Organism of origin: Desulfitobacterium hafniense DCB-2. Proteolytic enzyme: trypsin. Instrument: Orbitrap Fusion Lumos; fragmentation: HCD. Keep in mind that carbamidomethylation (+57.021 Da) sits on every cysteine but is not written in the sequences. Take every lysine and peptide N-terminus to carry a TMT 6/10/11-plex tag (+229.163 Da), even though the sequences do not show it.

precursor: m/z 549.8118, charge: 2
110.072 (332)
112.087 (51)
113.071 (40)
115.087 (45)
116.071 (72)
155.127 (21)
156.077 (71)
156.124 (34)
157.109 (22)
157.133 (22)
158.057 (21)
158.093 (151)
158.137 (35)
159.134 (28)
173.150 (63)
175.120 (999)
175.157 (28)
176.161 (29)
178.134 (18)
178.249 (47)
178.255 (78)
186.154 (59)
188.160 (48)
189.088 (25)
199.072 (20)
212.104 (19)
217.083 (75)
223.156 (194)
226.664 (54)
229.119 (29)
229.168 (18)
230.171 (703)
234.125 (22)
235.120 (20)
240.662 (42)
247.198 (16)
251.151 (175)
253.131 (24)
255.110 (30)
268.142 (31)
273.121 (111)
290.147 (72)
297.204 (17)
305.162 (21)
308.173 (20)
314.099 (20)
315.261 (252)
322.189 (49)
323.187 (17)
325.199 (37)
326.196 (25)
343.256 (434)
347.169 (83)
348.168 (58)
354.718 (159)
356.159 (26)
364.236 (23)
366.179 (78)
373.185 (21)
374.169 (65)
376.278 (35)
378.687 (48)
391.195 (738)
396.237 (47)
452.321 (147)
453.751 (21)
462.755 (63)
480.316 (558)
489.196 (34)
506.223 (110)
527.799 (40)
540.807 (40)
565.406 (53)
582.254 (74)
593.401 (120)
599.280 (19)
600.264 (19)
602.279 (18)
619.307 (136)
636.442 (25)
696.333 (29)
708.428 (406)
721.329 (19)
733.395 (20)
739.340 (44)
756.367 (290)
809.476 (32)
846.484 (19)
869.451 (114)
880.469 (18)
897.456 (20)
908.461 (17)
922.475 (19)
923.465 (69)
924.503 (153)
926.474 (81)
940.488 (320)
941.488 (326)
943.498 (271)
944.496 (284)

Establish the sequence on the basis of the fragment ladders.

The neutral mass calculated from the precursor m/z 549.8118 and charge 2+ is 1097.609 Da.

y ladder, starting at 19.018 for water plus a proton, read from the C-terminus:
y1 175.120: +156.102 = R
y2 290.147: +115.027 = D
y3 391.195: +101.048 = T
y4 506.223: +115.028 = D
y5 619.307: +113.084 = L/I
y6 756.367: +137.060 = H
Taking the last y ion from MH+ leaves 342.25 = L/I with the terminal +229.16

b series, N-terminal residue first, counted from a proton (1.007):
b1 343.256: +342.249 = L/I with the terminal +229.16
b2 480.316: +137.060 = H
b3 593.401: +113.085 = L/I
b4 708.428: +115.027 = D
b5 809.476: +101.048 = T
b6 924.503: +115.027 = D
Beyond the last b ion, up to the whole peptide (MH+, less water): 156.10 = R

The spectrum matches LHIDTDR, whose calculated mass is 1097.603 Da. The mass differences alone cannot distinguish L from I.

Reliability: very strong
Peak annotations:
mz,ion
110.072,Imm-H
112.087,Imm-R-NH3
157.109,y1-H2O
158.093,y1-NH3
175.120,y1
189.088,internal DT-CO
199.072,internal DT-H2O
217.083,internal DT
223.156,internal HI-CO
229.119,internal ID
230.171,whole tag
251.151,internal HI
273.121,y2-NH3
290.147,y2
315.261,a1
343.256,b1
354.718,b4++
366.179,internal HID
373.185,y3-H2O
374.169,y3-NH3
378.687,y6++
391.195,y3
396.237,b5-H2O++
452.321,a2
453.751,b6-H2O++
462.755,b6++
480.316,b2
489.196,y4-NH3
506.223,y4
540.807,prec-H2O++
565.406,a3
593.401,b3
602.279,y5-NH3
619.307,y5
708.428,b4
739.340,y6-NH3
756.367,y6
809.476,b5
924.503,b6